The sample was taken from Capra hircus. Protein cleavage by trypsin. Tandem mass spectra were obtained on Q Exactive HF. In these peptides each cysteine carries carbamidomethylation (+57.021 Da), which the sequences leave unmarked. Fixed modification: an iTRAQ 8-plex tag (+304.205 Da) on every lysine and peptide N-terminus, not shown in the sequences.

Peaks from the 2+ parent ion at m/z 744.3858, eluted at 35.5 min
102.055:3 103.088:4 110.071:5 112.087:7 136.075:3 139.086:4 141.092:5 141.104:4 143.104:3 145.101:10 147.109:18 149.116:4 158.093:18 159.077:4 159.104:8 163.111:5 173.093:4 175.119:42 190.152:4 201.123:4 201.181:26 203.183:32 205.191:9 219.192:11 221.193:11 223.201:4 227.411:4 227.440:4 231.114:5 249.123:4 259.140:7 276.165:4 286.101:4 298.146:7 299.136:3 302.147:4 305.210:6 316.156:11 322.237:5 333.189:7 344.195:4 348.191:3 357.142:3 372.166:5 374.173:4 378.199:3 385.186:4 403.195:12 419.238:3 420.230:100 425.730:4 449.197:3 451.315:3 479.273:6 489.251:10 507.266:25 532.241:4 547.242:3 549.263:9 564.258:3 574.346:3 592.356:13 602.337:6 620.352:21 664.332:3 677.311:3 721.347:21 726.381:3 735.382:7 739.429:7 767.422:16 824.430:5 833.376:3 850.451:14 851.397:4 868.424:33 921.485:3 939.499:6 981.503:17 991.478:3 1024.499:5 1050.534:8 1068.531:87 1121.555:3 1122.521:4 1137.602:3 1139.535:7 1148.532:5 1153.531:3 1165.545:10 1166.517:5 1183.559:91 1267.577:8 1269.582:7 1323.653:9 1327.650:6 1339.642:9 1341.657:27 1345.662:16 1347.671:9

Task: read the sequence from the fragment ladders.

From precursor m/z 744.3858 and charge 2+, the neutral mass comes to 1486.757 Da.

y fragments, read from the C-terminus, starting with one water and one proton (19.018):
y1 175.119: +156.101 = R
y2 276.165: +101.046 = T
y3 333.189: +57.024 = G
y5 549.263: +216.074 = possibly D + T, or E + S
y7 721.347: +172.084 = possibly A + T
y8 868.424: +147.077 = F
y9 981.503: +113.079 = L/I
Taking the last y ion from MH+ leaves 506.26 = possibly D + S, after taking off the terminal +304.21

b ions read from the N-terminal end; the starting point is a proton (1.007):
b2 507.266: +506.259 = possibly D + S, after taking off the terminal +304.21
b3 620.352: +113.086 = L/I
b4 767.422: +147.070 = F
b6 939.499: +172.077 = possibly A + T
b7 1068.531: +129.032 = E

Between the cleavages of b 1068.531 and y 333.189, by the precursor mass: 87.05 = S

From these steps alone: {506.259}LF{172.077}ESGTR. Read L as L or I.

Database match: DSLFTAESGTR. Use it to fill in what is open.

[iTRAQ8plex]-DS accounts for the 506.259 gap (calc. 506.264).
TA accounts for the 172.077 gap (calc. 172.085).
Whole peptide: calculated 1486.757 Da, measured 1486.757.

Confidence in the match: 0.99
Interpreted peaks: 175.119 = y1; 276.165 = y2; 333.189 = y3; 549.263 = y5; 721.347 = y7; 868.424 = y8; 981.503 = y9; 507.266 = b2; 620.352 = b3; 767.422 = b4; 939.499 = b6; 1068.531 = b7; 158.093 = y1-NH3; 259.140 = y2-NH3; 316.156 = y3-NH3; 403.195 = y4-NH3; 532.241 = y5-NH3; 851.397 = y8-NH3; 602.337 = b3-H2O; 850.451 = b5-H2O; 921.485 = b6-H2O; 1050.534 = b7-H2O; 479.273 = a2; 592.356 = a3; 739.429 = a4; 735.382 = precursor-H2O²⁺; 348.191 = int. SLF; 102.055 = imm(E); 112.087 = imm(R-NH3); 305.210 = intact tag